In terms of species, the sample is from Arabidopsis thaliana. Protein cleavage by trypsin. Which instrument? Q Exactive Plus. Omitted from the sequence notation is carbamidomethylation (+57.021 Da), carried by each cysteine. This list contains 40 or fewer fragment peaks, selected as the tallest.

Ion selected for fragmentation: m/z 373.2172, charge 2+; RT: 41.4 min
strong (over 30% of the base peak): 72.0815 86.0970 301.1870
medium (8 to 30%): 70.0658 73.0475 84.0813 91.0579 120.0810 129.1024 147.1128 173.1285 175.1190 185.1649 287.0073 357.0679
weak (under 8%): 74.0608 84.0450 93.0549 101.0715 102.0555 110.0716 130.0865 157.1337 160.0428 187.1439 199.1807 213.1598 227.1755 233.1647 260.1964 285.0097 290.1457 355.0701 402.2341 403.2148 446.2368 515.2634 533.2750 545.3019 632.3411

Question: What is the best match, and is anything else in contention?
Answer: LVMTPGK
Estimated probability: 99%

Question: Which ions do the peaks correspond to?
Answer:
| m/z | ion |
|---|---|
| 70.0658 | immonium P |
| 72.0815 | immonium V |
| 74.0608 | immonium T |
| 84.0813 | immonium K-17 |
| 86.0970 | immonium L/I |
| 129.1024 | y1-18 |
| 130.0865 | y1-17 |
| 147.1128 | y1 |
| 185.1649 | a2 |
| 213.1598 | b2 |
| 301.1870 | y3 |
| 402.2341 | y4 |
| 515.2634 | y5-18 |
| 533.2750 | y5 |
| 632.3411 | y6 |